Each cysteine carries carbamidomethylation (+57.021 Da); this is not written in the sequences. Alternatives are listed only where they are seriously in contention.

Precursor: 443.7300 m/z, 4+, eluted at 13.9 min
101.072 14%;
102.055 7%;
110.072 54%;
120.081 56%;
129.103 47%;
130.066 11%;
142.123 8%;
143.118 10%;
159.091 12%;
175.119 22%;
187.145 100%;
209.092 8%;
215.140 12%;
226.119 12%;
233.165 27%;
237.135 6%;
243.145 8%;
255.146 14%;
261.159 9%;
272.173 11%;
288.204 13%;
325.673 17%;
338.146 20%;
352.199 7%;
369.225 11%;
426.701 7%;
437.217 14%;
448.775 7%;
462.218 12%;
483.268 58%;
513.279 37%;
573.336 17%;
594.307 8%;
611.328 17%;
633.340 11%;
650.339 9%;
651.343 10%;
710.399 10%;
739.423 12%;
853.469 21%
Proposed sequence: AEHVLTVVASDHGSPPR
Match probability: 90%
Competing matches: none found
Modifications: none
Calculated mass: 1770.9013 Da
Share of listed intensity explained: 34%
Protein's organism: Homo sapiens
Observed mass: 1770.891 Da
Residues the ladder does not order: A1-H3, L5-T6, S10-D11, G13-S14
Peaks accounted for: 102.055 (E immonium), 110.072 (H immonium), 175.119 (y1), 255.146 (y2-NH3), 272.173 (y2), 325.673 (y6++), 338.146 (b3), 352.199 (y3-NH3), 369.225 (y3), 426.701 (y8++), 437.217 (b4), 462.218 (y9++), 513.279 (y5), 633.340 (b6-H2O), 650.339 (y6), 651.343 (b6)

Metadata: The specimen is from Homo sapiens. Sample details: strain: HUVEC (primary human umbilical vein endothelial cells); material: endothelial cells; extract: cytoplasmic protein fraction; treatment: untreated control; method: Q Exactive, data-dependent acquisition, label-free. For digestion, trypsin was used. Ions fragmented via HCD.